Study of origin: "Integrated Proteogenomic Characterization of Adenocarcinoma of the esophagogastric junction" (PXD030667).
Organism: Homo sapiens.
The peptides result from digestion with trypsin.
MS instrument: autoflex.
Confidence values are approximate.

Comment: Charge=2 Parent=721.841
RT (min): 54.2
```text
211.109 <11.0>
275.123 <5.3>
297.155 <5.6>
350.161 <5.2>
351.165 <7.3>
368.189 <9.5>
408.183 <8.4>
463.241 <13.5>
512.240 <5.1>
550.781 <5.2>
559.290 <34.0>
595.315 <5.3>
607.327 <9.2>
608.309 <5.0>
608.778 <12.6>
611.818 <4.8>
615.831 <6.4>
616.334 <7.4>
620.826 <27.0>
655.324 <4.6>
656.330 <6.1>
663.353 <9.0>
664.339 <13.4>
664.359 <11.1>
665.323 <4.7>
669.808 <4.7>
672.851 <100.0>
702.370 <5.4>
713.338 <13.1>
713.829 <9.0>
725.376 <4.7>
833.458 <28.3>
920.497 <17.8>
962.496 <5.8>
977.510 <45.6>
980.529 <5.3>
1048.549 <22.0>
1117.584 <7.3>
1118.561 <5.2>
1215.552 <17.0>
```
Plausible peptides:
1) NIS(+79.97)AGSLGSLLGHH - almost certain, 99%
Modified residues: phosphorylation on S3 | Matched intensity: 71% | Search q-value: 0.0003 | Source protein: Anion exchange protein 2 (SLC4A2, P04920) | Taxon: Homo sapiens | Cleavage: one end was not made by the enzyme
Annotation:
211.109  b2-NH3
275.123  y2-H2O
297.155  b3-H3PO4
350.161  y3
368.189  b4-H3PO4
463.241  y4
512.240  b6-H3PO4
559.290  y12-H3PO4++
595.315  b13-H3PO4++
615.831  y13-H3PO4++
616.334  y13-H3PO4++ iso1
663.353  y6
672.851  precursor-H3PO4++
702.370  y7-H2O
713.338  precursor-NH3++
833.458  y8
920.497  y9
977.510  y10
1048.549  y11
1117.584  y12-H3PO4
1215.552  y12